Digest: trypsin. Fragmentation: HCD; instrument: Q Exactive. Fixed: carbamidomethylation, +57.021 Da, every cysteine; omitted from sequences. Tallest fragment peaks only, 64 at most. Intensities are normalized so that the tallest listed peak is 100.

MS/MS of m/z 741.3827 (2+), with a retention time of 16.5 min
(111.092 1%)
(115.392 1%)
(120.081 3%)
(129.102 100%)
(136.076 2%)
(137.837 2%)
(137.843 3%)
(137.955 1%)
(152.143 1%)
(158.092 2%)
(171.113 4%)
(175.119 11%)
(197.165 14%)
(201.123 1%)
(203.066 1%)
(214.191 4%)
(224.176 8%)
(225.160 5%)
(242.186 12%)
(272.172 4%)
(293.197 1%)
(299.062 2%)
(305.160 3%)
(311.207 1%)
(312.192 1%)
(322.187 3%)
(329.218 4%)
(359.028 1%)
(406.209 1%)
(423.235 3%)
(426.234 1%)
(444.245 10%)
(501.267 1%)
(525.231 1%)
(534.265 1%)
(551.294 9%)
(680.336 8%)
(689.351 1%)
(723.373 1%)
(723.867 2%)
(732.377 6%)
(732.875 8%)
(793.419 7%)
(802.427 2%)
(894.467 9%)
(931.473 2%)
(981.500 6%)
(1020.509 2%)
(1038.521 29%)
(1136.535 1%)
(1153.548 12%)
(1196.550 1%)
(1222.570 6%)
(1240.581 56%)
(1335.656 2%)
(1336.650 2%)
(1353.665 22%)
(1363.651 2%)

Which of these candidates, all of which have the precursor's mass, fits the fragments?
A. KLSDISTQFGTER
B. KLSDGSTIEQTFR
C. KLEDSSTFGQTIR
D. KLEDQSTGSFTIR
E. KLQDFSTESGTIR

It is B, KLSDGSTIEQTFR.

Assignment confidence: 0.99
Peaks accounted for:
120.081	imm. F
158.092	y1-17
175.119	y1
201.123	LS internal
203.066	SD internal
214.191	a2
224.176	b2-18
225.160	b2-17
242.186	b2
305.160	y2-17
311.207	b3-18
312.192	b3-17
322.187	y2
329.218	b3
406.209	y3-17
423.235	y3
426.234	b4-18
444.245	b4
501.267	b5
534.265	y4-17
551.294	y4
680.336	y5
689.351	b7
732.377	precursor-18^2
732.875	precursor-17^2
793.419	y6
802.427	b8
894.467	y7
931.473	b9
981.500	y8
1020.509	y9-18
1038.521	y9
1153.548	y10
1222.570	y11-18
1240.581	y11
1335.656	y12-18
1336.650	y12-18 isotope
1353.665	y12